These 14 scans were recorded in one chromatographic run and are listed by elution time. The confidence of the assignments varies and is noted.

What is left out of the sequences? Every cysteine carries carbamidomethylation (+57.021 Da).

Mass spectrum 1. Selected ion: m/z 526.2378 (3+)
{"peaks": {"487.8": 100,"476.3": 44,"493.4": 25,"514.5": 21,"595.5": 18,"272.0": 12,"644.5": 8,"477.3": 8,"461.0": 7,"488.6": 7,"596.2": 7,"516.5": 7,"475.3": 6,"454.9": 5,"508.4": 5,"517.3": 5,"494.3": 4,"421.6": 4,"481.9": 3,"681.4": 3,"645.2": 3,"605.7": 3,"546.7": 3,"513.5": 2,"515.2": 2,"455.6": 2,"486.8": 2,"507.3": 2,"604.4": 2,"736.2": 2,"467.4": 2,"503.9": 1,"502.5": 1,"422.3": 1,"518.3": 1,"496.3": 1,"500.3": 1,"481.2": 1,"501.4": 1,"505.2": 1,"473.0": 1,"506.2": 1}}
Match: unassigned
Observed mass: 1575.692 Da

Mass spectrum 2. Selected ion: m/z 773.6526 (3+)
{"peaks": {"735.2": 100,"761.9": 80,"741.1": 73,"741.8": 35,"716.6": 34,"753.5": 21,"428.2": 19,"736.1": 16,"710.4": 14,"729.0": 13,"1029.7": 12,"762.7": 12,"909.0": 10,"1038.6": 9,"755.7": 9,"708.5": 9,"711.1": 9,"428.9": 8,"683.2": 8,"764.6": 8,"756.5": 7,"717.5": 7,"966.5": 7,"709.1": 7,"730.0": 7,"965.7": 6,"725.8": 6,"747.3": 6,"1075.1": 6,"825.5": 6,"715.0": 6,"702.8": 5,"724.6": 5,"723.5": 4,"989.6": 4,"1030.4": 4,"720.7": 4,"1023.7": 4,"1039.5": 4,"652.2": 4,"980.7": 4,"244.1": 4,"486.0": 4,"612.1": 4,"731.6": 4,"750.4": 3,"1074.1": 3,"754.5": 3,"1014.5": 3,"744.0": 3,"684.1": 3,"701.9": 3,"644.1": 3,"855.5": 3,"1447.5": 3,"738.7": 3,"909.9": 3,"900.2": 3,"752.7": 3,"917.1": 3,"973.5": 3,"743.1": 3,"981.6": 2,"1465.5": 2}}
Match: ATTDNS(ph)PSS(ph)KAEDGPAKEEPK
Assignment confidence: fair
Runners-up: ATTDNS(ph)PS(ph)SKAEDGPAKEEPK - speculative
Same sequence; the site is what is uncertain.
Observed mass: 2317.936 Da
Interpreted peaks, assuming the first: 244.1 y_2+, 855.5 y_8+, 825.5 y_15++, 909.0 y_16++, 1023.7 y_18++, 1074.1 y_19++, 716.6 y_19+++, 1038.6 b_19++, 917.1 y_17-H3PO4++, 710.4 y_19-H2O+++, 652.2 b_6-H2O+, 989.6 b_19-H3PO4++, 1029.7 b_19-H2O++, 741.1 parent-H3PO4+++

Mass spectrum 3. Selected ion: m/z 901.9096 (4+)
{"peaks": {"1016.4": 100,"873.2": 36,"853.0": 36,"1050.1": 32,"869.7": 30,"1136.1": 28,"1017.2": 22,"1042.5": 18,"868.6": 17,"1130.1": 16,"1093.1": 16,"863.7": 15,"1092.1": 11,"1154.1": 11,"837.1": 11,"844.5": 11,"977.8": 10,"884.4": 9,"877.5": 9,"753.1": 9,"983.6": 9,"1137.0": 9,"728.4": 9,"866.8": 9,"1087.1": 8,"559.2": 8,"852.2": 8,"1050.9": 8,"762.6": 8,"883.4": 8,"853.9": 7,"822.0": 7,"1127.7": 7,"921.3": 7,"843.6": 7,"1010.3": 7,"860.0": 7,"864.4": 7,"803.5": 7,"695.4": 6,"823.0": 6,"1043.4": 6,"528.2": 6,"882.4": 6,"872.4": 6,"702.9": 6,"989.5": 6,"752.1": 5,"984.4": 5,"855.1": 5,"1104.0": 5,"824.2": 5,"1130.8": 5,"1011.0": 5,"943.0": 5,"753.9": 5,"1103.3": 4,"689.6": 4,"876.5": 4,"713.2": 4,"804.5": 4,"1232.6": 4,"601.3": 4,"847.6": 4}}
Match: AQEETPQQPEAAAAVTT(ph)PVTPAGHSHPETNSNEK
Assignment confidence: fair
Runners-up: AQEETPQQPEAAAAVT(ph)TPVTPAGHSHPETNSNEK - speculative; AQEET(ph)PQQPEAAAAVTTPVTPAGHSHPETNSNEK - speculative
Same sequence; the site is what is uncertain.
Observed mass: 3603.609 Da
Interpreted peaks, assuming the first: 753.1 y_14++, 853.0 y_16++, 1042.5 y_19++, 1092.1 y_20++, 728.4 y_20+++, 1127.7 y_21++, 1016.4 y_29+++, 1050.1 y_30+++, 1093.1 y_31+++, 1136.1 y_32+++, 559.2 b_5+, 884.4 a_8+, 877.5 parent-H3PO4++++

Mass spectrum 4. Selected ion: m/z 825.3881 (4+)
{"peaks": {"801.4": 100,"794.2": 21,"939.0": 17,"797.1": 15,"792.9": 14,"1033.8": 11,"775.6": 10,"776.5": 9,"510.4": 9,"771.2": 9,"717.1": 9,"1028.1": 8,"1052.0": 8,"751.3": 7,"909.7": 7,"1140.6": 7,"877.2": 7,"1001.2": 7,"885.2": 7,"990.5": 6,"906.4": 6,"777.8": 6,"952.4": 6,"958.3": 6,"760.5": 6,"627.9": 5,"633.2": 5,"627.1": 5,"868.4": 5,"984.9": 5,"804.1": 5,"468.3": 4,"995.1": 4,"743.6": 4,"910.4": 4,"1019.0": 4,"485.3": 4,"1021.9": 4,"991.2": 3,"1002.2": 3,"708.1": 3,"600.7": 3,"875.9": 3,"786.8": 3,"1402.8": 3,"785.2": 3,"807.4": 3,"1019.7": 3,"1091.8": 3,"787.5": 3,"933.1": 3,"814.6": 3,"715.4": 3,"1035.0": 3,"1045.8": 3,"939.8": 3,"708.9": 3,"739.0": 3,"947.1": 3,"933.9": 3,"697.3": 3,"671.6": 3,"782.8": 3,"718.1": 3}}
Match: SLENETLNKEEDCHS(ph)PTSKPPKPDQPLK
Assignment confidence: good
Molecular formula: C136H221N38O53PS
Explained intensity: 42%
Observed mass: 3297.523 Da
Stretches of unproven order: S1-L2, E3-D12, C13-S15, P16-K19, P20-K22, P23-D24, Q25-K28
Interpreted peaks: 485.3 y_4+, 697.3 y_6+, 1019.7 y_9+, 510.4 y_9++, 717.1 y_13++, 1033.8 y_26+++, 1402.8 b_12+, 939.0 b_24+++, 794.2 y_20-H2O+++, 885.2 b_15-H3PO4++, 1091.8 b_19-H3PO4++, 801.4 parent-H3PO4++++

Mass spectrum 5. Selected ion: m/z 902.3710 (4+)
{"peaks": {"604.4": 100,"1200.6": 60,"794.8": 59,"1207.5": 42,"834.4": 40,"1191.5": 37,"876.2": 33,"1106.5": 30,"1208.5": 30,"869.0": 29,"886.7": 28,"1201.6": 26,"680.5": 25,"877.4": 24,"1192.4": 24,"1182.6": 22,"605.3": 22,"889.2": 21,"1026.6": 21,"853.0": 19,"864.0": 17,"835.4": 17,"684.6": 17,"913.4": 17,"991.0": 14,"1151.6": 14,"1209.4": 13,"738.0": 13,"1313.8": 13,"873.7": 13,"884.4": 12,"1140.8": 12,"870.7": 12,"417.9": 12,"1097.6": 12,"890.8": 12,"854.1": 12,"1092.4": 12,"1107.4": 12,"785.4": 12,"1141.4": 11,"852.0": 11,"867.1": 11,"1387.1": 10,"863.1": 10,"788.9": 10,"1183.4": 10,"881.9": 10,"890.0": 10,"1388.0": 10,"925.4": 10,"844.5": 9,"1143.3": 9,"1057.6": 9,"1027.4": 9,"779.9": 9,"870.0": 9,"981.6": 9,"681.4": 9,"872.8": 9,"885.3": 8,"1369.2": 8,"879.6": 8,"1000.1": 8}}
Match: GPSS(ph)QEDESGGLEDSPDRGACSTPEM(ox)PQFESVK
Assignment confidence: speculative
Runners-up: GPS(ph)SQEDESGGLEDSPDRGACSTPEM(ox)PQFESVK - speculative; GPSSQEDESGGLEDS(ph)PDRGACSTPEM(ox)PQFESVK - speculative; GPSSQEDES(ph)GGLEDSPDRGACSTPEM(ox)PQFESVK - speculative
Same sequence; the site is what is uncertain.
Observed mass: 3605.455 Da
Interpreted peaks, assuming the first: 834.4 y_7+, 417.9 y_7++, 981.6 y_8+, 1207.5 y_10+, 604.4 y_10++, 852.0 y_23+++, 884.4 b_17++, 991.0 b_19++, 1106.5 b_21++, 1200.6 b_23++, 1313.8 b_25++, 913.4 b_18-H3PO4++, 1057.6 b_21-H3PO4++, 1097.6 b_21-H2O++, 1026.6 b_20++ or y_18++, 1151.6 b_23-H3PO4++ or y_31+++, 1191.5 b_23-H2O++ or y_21++, 1208.5 y_10+ iso1

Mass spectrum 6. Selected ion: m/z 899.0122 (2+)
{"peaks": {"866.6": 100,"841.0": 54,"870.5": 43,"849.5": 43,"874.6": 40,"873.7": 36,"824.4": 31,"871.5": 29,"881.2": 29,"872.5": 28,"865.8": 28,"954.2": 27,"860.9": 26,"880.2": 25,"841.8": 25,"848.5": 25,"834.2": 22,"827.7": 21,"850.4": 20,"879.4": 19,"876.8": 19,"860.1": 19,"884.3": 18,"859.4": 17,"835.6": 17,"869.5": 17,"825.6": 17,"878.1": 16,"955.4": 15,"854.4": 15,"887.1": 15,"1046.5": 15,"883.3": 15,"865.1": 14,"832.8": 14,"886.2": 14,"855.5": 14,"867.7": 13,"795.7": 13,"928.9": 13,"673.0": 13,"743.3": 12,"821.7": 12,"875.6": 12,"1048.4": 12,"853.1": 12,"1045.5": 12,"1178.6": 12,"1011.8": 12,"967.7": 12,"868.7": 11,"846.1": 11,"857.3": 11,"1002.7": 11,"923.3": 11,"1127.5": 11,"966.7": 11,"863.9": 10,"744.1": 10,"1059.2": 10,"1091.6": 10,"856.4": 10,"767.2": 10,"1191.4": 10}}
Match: unknown
Observed mass: 1796.010 Da

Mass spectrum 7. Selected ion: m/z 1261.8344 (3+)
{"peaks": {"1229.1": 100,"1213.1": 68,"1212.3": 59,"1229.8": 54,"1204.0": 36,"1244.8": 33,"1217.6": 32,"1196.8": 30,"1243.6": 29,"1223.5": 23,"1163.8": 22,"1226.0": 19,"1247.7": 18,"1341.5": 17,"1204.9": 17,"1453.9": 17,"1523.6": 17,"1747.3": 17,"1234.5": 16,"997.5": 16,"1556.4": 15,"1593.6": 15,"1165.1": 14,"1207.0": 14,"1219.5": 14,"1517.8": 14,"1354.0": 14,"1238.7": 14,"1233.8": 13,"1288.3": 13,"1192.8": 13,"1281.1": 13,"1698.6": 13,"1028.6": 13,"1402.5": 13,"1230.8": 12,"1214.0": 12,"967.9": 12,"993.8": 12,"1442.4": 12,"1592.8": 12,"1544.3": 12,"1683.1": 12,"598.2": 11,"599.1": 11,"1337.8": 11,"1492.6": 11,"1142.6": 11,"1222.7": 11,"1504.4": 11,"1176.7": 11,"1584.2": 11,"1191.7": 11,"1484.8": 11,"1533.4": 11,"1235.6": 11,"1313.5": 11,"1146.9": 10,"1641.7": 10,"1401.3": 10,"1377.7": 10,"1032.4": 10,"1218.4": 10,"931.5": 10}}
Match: no reliable match
Observed mass: 3782.481 Da

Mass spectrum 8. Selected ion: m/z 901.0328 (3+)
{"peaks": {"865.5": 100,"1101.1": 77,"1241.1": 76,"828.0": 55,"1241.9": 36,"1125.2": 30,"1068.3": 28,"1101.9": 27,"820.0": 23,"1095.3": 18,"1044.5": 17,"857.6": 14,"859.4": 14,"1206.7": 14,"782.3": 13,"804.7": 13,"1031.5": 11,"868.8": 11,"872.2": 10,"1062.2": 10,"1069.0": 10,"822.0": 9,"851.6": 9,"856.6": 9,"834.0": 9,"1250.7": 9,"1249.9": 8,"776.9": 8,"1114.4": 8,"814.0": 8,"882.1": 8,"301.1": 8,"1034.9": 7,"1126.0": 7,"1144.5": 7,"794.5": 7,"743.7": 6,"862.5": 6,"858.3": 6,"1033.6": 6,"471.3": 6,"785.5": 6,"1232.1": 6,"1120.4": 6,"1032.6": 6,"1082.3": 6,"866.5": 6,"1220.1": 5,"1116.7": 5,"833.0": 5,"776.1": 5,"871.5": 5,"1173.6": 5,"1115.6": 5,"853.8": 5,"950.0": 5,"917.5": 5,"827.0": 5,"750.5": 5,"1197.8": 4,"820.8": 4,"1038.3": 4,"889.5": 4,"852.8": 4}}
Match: DKEETEGNES(ph)SEATS(ph)PVNAIYSLA
Assignment confidence: speculative
Runners-up: DKEETEGNESS(ph)EATS(ph)PVNAIYSLA - speculative; DKEET(ph)EGNESSEATS(ph)PVNAIYSLA - speculative
Same sequence; the site is what is uncertain.
Observed mass: 2700.077 Da
Interpreted peaks, assuming the first: 1114.4 y_10+, 743.7 b_13++, 794.5 b_14++, 1068.3 b_19++, 1125.2 b_20++, 1206.7 b_21++, 1249.9 b_22++, 1241.1 b_22-H2O++

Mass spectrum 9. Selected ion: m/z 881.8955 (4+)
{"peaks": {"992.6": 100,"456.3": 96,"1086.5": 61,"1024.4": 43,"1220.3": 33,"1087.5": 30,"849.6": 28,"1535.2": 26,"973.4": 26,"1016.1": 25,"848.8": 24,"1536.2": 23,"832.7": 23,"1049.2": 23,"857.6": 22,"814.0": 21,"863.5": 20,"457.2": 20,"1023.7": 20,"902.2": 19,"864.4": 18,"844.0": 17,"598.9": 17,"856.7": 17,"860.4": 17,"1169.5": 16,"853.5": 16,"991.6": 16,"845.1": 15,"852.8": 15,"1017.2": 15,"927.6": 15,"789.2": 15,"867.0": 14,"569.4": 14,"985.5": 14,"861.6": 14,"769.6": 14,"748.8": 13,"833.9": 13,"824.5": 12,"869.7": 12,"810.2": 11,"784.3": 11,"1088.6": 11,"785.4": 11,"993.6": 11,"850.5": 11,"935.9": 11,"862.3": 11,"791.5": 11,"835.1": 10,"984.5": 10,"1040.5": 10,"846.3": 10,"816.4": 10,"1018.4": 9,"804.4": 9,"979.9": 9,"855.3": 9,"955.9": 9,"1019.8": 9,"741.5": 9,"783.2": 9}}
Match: LQCDVEDIIT(ph)PEPETS(ph)PPFPDLSSQLPPSR
Assignment confidence: fair
Observed mass: 3523.553 Da
Interpreted peaks: 456.3 y_4+, 569.4 y_5+, 784.3 y_7+, 984.5 y_9+, 598.9 y_11++, 769.6 y_14++, 852.8 y_15++, 1220.3 y_21++, 860.4 b_7+, 973.4 b_8+, 1086.5 b_9+, 1169.5 b_10-H3PO4+, 985.5 b_16-H2O++, 857.6 parent-H3PO4++++, 457.2 y_4+ iso1, 1087.5 b_9+ iso1

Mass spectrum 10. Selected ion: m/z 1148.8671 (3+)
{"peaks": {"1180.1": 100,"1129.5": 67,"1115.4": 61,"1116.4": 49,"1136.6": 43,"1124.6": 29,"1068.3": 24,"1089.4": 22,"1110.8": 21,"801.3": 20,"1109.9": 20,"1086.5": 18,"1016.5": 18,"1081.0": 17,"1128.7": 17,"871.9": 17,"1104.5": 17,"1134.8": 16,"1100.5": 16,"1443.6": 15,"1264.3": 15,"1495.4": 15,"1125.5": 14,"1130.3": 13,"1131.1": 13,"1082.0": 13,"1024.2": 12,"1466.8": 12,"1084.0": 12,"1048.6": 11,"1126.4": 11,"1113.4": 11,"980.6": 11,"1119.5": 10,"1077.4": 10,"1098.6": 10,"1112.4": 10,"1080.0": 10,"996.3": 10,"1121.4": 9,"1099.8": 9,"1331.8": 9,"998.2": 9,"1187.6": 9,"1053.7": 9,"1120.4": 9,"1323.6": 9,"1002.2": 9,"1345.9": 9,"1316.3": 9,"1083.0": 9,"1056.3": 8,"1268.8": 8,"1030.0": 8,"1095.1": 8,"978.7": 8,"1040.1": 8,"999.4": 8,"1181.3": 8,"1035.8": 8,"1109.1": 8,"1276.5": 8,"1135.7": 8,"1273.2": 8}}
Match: not identified
Observed mass: 3443.579 Da

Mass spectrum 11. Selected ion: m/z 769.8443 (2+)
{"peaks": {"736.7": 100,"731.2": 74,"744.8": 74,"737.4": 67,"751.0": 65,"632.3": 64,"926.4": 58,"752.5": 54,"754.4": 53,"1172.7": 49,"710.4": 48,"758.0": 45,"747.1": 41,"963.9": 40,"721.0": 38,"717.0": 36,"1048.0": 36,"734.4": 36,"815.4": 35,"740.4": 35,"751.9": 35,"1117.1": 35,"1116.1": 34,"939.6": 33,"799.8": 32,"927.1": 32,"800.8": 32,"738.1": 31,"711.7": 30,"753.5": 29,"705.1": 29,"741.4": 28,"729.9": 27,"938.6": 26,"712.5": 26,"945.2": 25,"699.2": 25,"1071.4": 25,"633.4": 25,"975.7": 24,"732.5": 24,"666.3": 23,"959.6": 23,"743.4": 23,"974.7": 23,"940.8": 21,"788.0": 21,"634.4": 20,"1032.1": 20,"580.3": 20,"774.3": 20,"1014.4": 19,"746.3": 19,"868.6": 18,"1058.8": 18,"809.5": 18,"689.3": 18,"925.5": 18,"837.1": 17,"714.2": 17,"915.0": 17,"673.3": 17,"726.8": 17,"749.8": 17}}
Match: none found
Observed mass: 1537.674 Da

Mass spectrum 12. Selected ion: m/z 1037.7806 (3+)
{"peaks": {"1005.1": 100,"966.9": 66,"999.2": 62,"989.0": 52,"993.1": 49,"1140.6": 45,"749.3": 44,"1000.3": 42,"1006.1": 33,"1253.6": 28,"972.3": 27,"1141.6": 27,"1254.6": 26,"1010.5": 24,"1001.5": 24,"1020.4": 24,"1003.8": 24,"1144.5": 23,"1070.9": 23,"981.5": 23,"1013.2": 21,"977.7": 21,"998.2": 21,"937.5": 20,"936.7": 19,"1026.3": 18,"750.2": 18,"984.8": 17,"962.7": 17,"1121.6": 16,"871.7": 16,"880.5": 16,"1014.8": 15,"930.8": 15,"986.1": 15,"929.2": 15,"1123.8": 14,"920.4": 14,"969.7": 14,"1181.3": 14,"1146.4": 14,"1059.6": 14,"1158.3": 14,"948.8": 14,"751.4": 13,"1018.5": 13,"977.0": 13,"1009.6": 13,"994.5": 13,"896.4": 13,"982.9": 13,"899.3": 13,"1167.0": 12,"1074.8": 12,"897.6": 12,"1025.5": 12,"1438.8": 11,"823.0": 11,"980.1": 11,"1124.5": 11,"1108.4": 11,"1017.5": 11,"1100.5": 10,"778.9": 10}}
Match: unknown
Observed mass: 3110.320 Da

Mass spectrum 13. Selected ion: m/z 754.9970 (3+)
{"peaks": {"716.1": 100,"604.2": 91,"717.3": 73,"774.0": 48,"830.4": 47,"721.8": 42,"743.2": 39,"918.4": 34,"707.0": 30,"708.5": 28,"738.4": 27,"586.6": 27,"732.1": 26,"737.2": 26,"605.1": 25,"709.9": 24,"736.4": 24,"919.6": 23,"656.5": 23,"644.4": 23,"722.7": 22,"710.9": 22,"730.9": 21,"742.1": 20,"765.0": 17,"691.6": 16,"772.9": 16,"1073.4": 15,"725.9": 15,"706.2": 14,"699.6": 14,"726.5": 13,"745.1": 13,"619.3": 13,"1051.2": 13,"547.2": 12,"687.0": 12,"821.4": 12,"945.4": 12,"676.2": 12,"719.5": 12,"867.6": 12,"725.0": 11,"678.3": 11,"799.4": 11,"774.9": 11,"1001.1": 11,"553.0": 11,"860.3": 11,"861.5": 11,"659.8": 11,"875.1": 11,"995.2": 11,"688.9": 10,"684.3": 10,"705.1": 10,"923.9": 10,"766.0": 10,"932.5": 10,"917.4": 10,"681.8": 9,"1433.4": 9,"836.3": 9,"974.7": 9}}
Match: S(ph)SSS(ph)PELQTLQDILGDLGDK
Assignment confidence: speculative
Runners-up: SSS(ph)S(ph)PELQTLQDILGDLGDK - speculative; SS(ph)SS(ph)PELQTLQDILGDLGDK - speculative; S(ph)SS(ph)SPELQTLQDILGDLGDK - speculative
Same sequence; the site is what is uncertain.
Observed mass: 2261.969 Da
Interpreted peaks, assuming the first: 547.2 y_5+, 604.2 y_6+, 830.4 y_8+, 945.4 y_9+, 1073.4 y_10+, 644.4 y_12++, 659.8 b_11++, 1433.4 b_12+, 774.0 b_13++, 725.0 b_13-H3PO4++, 867.6 b_16-H3PO4++, 923.9 b_17-H3PO4++, 765.0 y_14++ or b_13-H2O++, 605.1 y_6+ iso1

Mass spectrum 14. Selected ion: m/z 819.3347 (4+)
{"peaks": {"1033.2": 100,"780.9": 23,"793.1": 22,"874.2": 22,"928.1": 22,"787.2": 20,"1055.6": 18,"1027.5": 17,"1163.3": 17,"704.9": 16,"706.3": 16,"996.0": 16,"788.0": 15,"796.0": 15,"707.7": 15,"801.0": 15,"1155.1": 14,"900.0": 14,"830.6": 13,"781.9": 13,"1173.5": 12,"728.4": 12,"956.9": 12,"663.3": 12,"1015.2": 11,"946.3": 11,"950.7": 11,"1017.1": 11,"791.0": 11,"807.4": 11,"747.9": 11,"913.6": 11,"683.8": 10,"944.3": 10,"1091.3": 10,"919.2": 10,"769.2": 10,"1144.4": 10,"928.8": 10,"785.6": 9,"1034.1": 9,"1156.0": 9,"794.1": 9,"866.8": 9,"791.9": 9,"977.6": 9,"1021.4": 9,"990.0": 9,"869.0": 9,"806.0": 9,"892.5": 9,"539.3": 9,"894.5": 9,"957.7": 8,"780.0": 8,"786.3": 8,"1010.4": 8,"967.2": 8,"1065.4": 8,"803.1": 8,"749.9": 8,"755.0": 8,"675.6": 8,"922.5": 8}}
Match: unknown
Observed mass: 3273.310 Da

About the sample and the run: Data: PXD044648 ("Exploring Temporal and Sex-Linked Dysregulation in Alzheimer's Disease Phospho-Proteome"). Sample species: Mus musculus. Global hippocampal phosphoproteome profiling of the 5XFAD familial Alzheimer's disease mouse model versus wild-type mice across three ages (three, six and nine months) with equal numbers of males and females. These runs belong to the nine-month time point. Hippocampus lysed in 2% SDS with protease/phosphatase inhibitors, FASP digestion with LysC/trypsin, C18 desalting, TiO2 phosphopeptide enrichment; 300 ng injected, randomized; NanoAcquity UPLC with Orbitrap Elite LC-MS/MS. Experimental condition: material: hippocampus; time: 9 months of age; extract: TiO2-enriched phosphopeptides. Digest: trypsin. Acquisition details: instrument LTQ Orbitrap Elite, fragmentation CID. Fragment masses are of low resolution, good to about 0.5 m/z.